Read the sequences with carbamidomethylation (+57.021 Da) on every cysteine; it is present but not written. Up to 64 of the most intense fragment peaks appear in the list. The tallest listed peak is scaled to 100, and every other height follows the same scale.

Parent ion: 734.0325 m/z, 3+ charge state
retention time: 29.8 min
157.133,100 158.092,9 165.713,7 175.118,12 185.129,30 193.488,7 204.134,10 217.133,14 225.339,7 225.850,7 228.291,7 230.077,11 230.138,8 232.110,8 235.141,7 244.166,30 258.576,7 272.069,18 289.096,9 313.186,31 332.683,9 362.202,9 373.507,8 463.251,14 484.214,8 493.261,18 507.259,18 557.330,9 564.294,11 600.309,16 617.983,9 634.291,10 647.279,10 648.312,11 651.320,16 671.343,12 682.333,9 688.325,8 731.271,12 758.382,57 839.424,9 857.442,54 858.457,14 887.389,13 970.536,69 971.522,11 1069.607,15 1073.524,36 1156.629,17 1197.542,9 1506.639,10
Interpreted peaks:
a2	157.13
b2	185.13
y2	204.13
internal DN	230.08
internal QC	289.10
b3	313.19
y4	362.20
y5	463.25
y6	600.31
y7	671.34
y8	758.38
y9-H2O	839.42
y9	857.44
y10	970.54
y11	1069.61
y12	1156.63
First choice: AIQCVDNNQSVLVSAHTSAGK at M+1, fairly high
PTMs: only the fixed ones | Monoisotopic mass: 2198.0750 Da | Matched intensity: 53% | Protein match: Exosome RNA helicase MTR4 (MTREX, P42285) | Taxon: Homo sapiens | Precursor neutral mass: 2199.076 Da (M+1 peak) | Residues whose order the peaks leave open: A1-I2, C4-Q9, S18-A19, G20-K21

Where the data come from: Taxonomy: Homo sapiens. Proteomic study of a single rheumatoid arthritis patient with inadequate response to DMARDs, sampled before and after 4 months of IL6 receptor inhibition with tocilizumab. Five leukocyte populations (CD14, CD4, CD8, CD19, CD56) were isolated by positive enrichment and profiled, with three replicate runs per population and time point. Frag. method: HCD.